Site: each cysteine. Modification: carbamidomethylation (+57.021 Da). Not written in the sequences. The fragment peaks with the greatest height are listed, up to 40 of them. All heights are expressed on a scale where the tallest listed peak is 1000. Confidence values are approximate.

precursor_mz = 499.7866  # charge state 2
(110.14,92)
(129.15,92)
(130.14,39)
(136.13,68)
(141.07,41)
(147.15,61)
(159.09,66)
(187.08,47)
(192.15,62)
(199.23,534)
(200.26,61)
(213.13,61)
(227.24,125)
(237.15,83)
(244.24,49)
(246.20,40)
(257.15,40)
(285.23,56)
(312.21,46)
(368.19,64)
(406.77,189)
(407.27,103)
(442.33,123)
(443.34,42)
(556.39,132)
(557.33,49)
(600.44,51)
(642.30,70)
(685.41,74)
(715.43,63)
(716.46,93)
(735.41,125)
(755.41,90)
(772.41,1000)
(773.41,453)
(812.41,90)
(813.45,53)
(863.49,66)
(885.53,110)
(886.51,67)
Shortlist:
#1 IISENPVAR | 0.99
Modified residues: none
Molecular formula: C43H75N13O14
Calculated monoisotopic mass: 997.5556 Da
Error: +3.0 ppm
Matched intensity: 61%
Backbone bonds with an ion: 6 of 8
Protein: Zn-dependent hydrolase of the beta-lactamase fold-like protein (Nmar_0163, A9A1T8)
Protein positions: 325-333
Species: Nitrosopumilus maritimus
Residues the ladder does not order: P6-V7, A8-R9
Identified fragments: 772.41 (y7), 199.23 (a2), 773.41 (y7+i), 556.39 (y5), 227.24 (b2), 735.41 (b7-18), 442.33 (y4), 885.53 (y8), 755.41 (y7-17), 685.41 (y6), 886.51 (y8+i), 557.33 (b5), 246.20 (y2)

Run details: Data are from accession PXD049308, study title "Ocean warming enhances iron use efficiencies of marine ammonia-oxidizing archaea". Sampled organism(s): Nitrosopumilus maritimus SCM1. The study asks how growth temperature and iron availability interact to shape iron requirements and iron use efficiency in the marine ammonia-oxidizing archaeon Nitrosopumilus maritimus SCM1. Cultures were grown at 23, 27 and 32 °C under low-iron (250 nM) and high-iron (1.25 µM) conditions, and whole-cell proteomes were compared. Sample conditions: strain: SCM1; material: whole cells; medium: trace metal clean medium with 1 mM ammonia. The proteins underwent trypsin digestion. These spectra were measured on Orbitrap Fusion. Fragment masses are of low resolution, good to about 0.5 m/z.